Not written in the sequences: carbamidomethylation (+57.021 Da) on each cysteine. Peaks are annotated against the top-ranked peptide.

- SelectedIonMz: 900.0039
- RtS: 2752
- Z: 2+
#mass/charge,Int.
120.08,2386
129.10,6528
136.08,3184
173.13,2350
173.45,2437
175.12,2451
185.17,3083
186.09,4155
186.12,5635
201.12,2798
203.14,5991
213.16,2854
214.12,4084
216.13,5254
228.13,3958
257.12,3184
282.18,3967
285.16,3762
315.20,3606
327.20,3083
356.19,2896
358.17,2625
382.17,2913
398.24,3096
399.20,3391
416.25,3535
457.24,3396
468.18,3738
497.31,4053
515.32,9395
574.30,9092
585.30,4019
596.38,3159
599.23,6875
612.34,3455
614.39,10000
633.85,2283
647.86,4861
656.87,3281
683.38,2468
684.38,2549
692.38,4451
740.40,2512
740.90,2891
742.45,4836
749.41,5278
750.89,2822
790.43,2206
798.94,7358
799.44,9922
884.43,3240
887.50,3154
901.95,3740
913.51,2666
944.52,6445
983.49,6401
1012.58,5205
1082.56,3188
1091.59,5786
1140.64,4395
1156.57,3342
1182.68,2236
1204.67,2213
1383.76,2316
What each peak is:
y2 +IA	203.14
b2 +SK	216.13
b3 +V	315.20
b4 +T	416.25
b5 +V	515.32
b6 +V	614.39
b8 +GA	742.45
b10 +GN	913.51
b11 +V	1012.58
b13 +GA	1140.64
b15^2 +TA	656.87
b16 +A	1383.76
b16^2	692.38
b17^2 +N	749.41
b18^2 +V	798.94
b4-H2O	398.24
b5-H2O	497.31
b6-H2O	596.38
b14-H2O^2	612.34
b15-H2O^2	647.86
b16-H2O^2	683.38
b17-H2O^2	740.40
b17-NH3^2	740.90
b18-NH3^2	790.43
internal VT-CO	173.13
internal VI-CO	185.17
internal AN	186.09
internal NV-CO	186.12
internal VT	201.12
internal VI	213.16
internal NV	214.12
internal VGA	228.13
internal AAN	257.12
internal ANV	285.16
internal NVI	327.20
internal AANV	356.19
internal TAAN	358.17
b18^2 iso1	799.44
Leading candidate: SKVTVVGAGNVGATAANVIA - 0.99
Elemental formula: C77H135N23O26 | Theoretical neutral mass: 1797.9949 Da | Precursor mass error: -0.9 ppm | Explained intensity: 61% | Backbone bonds with an ion: 13 of 19 | Observed mass: 1797.993 Da | Cleavage: one end was not made by the enzyme

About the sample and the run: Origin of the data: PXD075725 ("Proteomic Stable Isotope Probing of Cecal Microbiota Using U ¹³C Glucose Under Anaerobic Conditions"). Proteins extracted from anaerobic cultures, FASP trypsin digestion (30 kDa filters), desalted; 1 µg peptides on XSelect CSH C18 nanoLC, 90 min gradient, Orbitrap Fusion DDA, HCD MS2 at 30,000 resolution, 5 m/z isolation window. The sample: organism: mouse cecal microbiota; treatment: 100% U-13C glucose labelling; medium: deoxygenated M9 medium with 0.3 g/L sodium thioglycolate; setting: anaerobic incubation. Cleavage enzyme: trypsin. Which instrument and fragmentation? Orbitrap Fusion Lumos and HCD.